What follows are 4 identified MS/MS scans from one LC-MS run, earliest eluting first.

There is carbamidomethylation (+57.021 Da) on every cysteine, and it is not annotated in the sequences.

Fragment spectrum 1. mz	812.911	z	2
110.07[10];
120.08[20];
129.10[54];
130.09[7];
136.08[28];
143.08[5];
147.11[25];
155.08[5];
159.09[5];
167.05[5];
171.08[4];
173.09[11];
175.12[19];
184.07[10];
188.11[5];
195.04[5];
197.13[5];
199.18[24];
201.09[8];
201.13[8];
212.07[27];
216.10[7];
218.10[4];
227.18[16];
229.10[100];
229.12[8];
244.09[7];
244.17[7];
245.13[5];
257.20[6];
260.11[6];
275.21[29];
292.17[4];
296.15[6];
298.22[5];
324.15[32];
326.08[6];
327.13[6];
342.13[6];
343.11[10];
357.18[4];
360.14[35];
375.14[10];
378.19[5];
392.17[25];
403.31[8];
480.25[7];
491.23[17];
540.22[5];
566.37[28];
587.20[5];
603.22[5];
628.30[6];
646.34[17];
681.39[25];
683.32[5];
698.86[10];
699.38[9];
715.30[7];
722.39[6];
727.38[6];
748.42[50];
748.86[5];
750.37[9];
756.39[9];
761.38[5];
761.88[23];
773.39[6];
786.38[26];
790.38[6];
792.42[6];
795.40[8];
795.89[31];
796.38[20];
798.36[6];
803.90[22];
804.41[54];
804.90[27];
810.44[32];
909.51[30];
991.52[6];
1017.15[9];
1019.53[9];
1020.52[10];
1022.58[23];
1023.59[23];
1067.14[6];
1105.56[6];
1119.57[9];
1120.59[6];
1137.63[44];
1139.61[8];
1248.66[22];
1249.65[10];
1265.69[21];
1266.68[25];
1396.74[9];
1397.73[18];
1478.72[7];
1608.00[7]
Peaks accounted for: 147.11 [y1 +K], 275.21 [y2 +K], 403.31 [y3 +K], 566.37 [y4 +Y], 681.39 [y5 +D], 810.44 [y6 +E], 909.51 [y7 +V], 1022.58 [y8 +L], 1137.63 [y9 +D], 1265.69 [y10 +Q], 1396.74 [y11 +M], 698.86 [y11(2+)], 229.10 [b2 +NN], 360.14 [b3 +M], 603.22 [b5 +QD], 1478.72 [b12], 129.10 [y1-H2O], 130.09 [y1-NH3], 257.20 [y2-H2O], 792.42 [y6-H2O], 1120.59 [y9-NH3], 1248.66 [y10-NH3], 212.07 [b2-NH3], 342.13 [b3-H2O], 343.11 [b3-NH3], 798.36 [b7-NH3], 803.90 [prec-H2O(2+)], 804.41 [prec-NH3(2+)], 357.18 [internal QDL], 375.14 [internal MQD], 136.08 [immonium Y], 1023.59 [y8 13C]
Rank 1: NNMQDLVEDYKKK, confident, 99%
Mods: none; Molecular formula: C69H113N19O24S; Order not fixed by the main ion series: none

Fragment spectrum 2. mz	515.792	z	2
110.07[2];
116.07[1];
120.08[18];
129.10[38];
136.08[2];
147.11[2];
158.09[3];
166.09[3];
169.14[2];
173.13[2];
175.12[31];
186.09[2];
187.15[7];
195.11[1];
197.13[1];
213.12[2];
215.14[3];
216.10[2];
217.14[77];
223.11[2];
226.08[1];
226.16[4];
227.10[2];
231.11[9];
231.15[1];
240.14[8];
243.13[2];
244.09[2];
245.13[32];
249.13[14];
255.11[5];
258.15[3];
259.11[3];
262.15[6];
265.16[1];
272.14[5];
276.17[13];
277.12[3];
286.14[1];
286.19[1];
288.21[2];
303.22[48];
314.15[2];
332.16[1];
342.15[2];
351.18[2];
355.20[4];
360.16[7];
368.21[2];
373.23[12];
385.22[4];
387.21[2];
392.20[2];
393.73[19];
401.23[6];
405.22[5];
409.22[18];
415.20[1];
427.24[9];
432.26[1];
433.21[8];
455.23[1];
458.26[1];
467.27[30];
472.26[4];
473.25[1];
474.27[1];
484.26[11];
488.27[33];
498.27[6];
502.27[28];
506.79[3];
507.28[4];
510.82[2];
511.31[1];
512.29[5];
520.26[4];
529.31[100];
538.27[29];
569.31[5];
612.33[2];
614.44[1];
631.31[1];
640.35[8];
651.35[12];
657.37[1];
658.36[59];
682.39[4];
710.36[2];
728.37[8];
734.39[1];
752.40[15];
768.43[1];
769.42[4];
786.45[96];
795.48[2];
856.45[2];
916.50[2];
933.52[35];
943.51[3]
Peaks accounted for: 175.12 [y1 +R], 303.22 [y2 +K], 432.26 [y3 +E], 529.31 [y4 +P], 265.16 [y4(2+)], 658.36 [y5 +E], 786.45 [y6 +K], 393.73 [y6(2+)], 933.52 [y7 +F], 467.27 [y7(2+)], 245.13 [b2 +PF], 373.23 [b3 +K], 502.27 [b4 +E], 728.37 [b6 +PE], 158.09 [y1-NH3], 286.19 [y2-NH3], 511.31 [y4-H2O], 512.29 [y4-NH3], 640.35 [y5-H2O], 769.42 [y6-NH3], 385.22 [y6-NH3(2+)], 916.50 [y7-NH3], 458.26 [y7-H2O(2+)], 484.26 [b4-H2O], 710.36 [b6-H2O], 217.14 [a2], 506.79 [prec-H2O(2+)], 507.28 [prec-NH3(2+)], 227.10 [internal EP], 240.14 [internal KE-H2O], 258.15 [internal KE], 276.17 [internal FK], 355.20 [internal KEP], 387.21 [internal FKE-H2O], 405.22 [internal FKE], 120.08 [immonium F]
Rank 1: PFKEPEKR, confident, 99%
Mods: none; Molecular formula: C47H75N13O13; Order not fixed by the main ion series: none

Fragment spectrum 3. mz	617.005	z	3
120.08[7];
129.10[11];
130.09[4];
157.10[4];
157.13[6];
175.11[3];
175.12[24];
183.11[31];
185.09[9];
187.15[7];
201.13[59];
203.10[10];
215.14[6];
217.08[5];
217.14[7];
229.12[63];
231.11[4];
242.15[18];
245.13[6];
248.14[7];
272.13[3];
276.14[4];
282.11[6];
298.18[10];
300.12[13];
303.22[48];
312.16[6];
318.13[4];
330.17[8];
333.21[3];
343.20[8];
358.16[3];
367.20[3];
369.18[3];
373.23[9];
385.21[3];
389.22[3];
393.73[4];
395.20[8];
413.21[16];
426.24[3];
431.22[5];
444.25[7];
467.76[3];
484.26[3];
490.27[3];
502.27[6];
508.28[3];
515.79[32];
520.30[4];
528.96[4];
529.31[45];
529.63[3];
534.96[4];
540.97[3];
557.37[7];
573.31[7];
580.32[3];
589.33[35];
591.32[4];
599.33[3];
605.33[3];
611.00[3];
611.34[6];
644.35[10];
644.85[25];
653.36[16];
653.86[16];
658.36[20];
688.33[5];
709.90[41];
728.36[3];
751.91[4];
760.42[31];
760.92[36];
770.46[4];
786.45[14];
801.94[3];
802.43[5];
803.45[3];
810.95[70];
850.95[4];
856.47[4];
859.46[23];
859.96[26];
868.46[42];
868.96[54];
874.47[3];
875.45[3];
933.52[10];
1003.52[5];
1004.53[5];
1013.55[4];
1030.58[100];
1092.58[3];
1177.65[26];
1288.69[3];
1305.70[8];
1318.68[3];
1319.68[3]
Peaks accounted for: 175.12 [y1 +R], 303.22 [y2 +K], 529.31 [y4 +PE], 658.36 [y5 +E], 786.45 [y6 +K], 393.73 [y6(2+)], 933.52 [y7 +F], 1030.58 [y8 +P], 515.79 [y8(2+)], 1177.65 [y9 +F], 589.33 [y9(2+)], 1305.70 [y10 +Q], 653.36 [y10(2+)], 709.90 [y11(2+) +L], 760.42 [y12(2+) +T], 810.95 [y13(2+) +T], 540.97 [y13(3+)], 868.46 [y14(2+) +D], 229.12 [b2 +LD], 330.17 [b3 +T], 431.22 [b4 +T], 1013.55 [y8-NH3], 580.32 [y9-H2O(2+)], 1288.69 [y10-NH3], 644.35 [y10-H2O(2+)], 644.85 [y10-NH3(2+)], 751.91 [y12-NH3(2+)], 801.94 [y13-H2O(2+)], 802.43 [y13-NH3(2+)], 859.46 [y14-H2O(2+)], 859.96 [y14-NH3(2+)], 312.16 [b3-H2O], 413.21 [b4-H2O], 201.13 [a2], 611.00 [prec-H2O(3+)], 175.11 [internal TT-CO], 185.09 [internal TT-H2O], 187.15 [internal TL-CO], 203.10 [internal TT], 215.14 [internal TL], 217.08 [internal DT], 217.14 [internal FP-CO], 242.15 [internal LQ], 245.13 [internal FP], 248.14 [internal QF-CO], 276.14 [internal QF], 300.12 [internal DTT-H2O], 318.13 [internal DTT], 343.20 [internal TLQ], 373.23 [internal PFK], 389.22 [internal LQF], 444.25 [internal TTLQ], 490.27 [internal TLQF], 502.27 [internal PFKE], 520.30 [internal FPFK], 728.36 [internal PFKEPE], 120.08 [immonium F], 611.34 [prec-H2O(3+) 13C], 653.86 [y10(2+) 13C], 760.92 [y12(2+) 13C], 868.96 [y14(2+) 13C]
Rank 1: LDTTLQFPFKEPEKR, confident, 99%
Mods: none; Molecular formula: C85H133N21O25; Order not fixed by the main ion series: P12-E13

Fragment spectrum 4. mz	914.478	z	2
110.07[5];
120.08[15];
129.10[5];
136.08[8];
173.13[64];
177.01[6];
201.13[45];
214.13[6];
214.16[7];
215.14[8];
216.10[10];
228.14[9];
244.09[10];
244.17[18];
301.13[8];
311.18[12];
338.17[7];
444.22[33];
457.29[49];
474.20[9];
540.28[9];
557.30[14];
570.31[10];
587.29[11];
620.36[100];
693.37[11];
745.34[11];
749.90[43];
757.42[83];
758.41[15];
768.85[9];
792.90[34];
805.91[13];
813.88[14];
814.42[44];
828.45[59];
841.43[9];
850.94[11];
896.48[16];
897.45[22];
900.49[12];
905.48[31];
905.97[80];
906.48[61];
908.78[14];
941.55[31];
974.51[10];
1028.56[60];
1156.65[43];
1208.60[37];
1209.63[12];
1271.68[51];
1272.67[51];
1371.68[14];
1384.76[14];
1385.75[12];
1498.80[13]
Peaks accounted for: 244.17 [y2 +PK], 457.29 [y4 +GR], 620.36 [y5 +Y], 757.42 [y6 +H], 828.45 [y7 +A], 941.55 [y8 +L], 1028.56 [y9 +S], 1156.65 [y10 +Q], 1271.68 [y11 +D], 1384.76 [y12 +L], 1498.80 [y13 +N], 749.90 [y13(2+)], 814.42 [y14(2+) +E], 201.13 [b2 +SI], 444.22 [b4 +EN], 557.30 [b5 +L], 1208.60 [b11], 1371.68 [b12 +Y], 792.90 [b14(2+) +GR], 841.43 [b15(2+) +P], 129.10 [y1-H2O], 570.31 [y10-NH3(2+)], 805.91 [y14-NH3(2+)], 540.28 [b5-NH3], 173.13 [a2], 905.48 [prec-H2O(2+)], 905.97 [prec-NH3(2+)], 214.13 [internal GR], 216.10 [internal QS], 228.14 [internal NL], 244.09 [internal EN], 301.13 [internal HY], 110.07 [immonium H], 136.08 [immonium Y]
Rank 1: SIENLDQSLAHYGRPK, confident, 99%
Mods: none; Molecular formula: C79H126N24O26; Order not fixed by the main ion series: S1-I2, G13-R14

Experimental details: The sample under study is from Homo sapiens. These are HCD spectra.